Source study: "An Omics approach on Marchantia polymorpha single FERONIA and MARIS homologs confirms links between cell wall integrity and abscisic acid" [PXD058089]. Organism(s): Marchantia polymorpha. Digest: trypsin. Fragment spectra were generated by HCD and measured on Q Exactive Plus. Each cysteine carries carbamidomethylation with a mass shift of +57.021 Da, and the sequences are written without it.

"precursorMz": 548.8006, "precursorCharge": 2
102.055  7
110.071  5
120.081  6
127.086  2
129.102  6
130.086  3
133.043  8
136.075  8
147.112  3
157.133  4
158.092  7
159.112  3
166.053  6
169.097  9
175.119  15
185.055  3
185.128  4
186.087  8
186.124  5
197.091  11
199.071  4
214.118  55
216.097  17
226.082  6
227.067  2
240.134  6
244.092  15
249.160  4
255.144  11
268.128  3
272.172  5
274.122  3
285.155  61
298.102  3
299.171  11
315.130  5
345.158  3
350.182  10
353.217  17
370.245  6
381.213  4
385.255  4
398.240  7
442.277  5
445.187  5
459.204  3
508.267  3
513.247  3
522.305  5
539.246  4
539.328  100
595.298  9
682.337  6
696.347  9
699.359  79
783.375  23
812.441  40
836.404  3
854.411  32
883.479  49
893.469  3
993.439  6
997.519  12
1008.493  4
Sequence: VNALCPGPLR
Confidence in the match: 0.98
Chemical formula: C47H81N15O13S
Precursor error: +0.7 ppm
Bond coverage: 8 of 9
Species: Marchantia polymorpha
Identified fragments:
* 539.328 = y5
* 699.359 = y6
* 285.155 = b3
* 214.118 = b2
* 883.479 = y8
* 812.441 = y7
* 175.119 = y1
* 997.519 = y9
* 197.091 = b2-NH3
* 299.171 = int. NAL
* 350.182 = y6 2+
* 133.043 = Imm-C(cam)
* 186.087 = int. NA
* 158.092 = y1-NH3
* 398.240 = b4
* 370.245 = a4
* 682.337 = y6-NH3
* 522.305 = y5-NH3
* 442.277 = y4
* 186.124 = a2
* 381.213 = b4-NH3
* 157.133 = int. AL-CO
* 185.128 = int. AL
* 385.255 = y3
* 274.122 = int. LC
* 345.158 = int. ALC
* 268.128 = b3-NH3
* 459.204 = int. NALC
Probable co-eluting peptide: NEASTSFWR [z=2] - b2 244.092, b3 315.130, y3 508.267, y4 595.298, y5 696.347, y6 783.375, y7 854.411